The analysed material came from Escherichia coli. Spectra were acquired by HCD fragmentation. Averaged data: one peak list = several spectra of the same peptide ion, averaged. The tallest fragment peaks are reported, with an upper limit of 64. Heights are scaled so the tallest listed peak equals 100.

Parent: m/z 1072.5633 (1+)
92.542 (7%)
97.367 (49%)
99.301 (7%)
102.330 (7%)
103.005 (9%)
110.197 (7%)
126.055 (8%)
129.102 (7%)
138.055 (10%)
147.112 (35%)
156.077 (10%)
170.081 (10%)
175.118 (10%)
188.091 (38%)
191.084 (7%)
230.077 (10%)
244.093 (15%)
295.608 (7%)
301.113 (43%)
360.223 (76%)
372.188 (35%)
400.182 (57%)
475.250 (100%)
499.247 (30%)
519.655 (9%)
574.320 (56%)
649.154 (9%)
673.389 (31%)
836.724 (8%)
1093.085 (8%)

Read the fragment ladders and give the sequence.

Precursor record: m/z 1072.5633 | charge 1+ | neutral mass 1071.556 Da.

For the y series, read from the C-terminus and start from water plus a proton (19.018):
y1 147.112: +128.094 = K
y3 360.223: +213.111 = maybe G + R, or N + V; order not shown
y4 475.250: +115.027 = possibly D
y5 574.320: +99.070 = V
y6 673.389: +99.069 = V
Step from the last y ion to MH+: 399.17 = an unread stretch

b series, read from the N-terminus, starting from a proton (1.007):
b2 244.093: +243.086 = maybe D + Q, or E + N, or G + W; order not shown
b3 301.113: +57.020 = G
b4 400.182: +99.069 = V
b5 499.247: +99.065 = V

That gives [243.086 Da]GVVV[115.027 Da][213.111 Da]K; these steps do not settle the rest.

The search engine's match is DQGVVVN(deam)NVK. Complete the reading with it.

- DQ: calculated 243.086, observed 243.086
- N(deam): calculated 115.027, observed 115.027
- NV: calculated 213.111, observed 213.111
Its calculated mass is 1071.556 Da, and the precursor gives 1071.556.

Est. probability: 0.95
Peaks accounted for: 147.11 -> y1 +K; 360.22 -> y3 +NV; 475.25 -> y4 +N(deam); 574.32 -> y5 +V; 673.39 -> y6 +V; 244.09 -> b2 +DQ; 301.11 -> b3 +G; 400.18 -> b4 +V; 499.25 -> b5 +V; 129.10 -> y1-18; 372.19 -> a4; 230.08 -> internal N(deam)N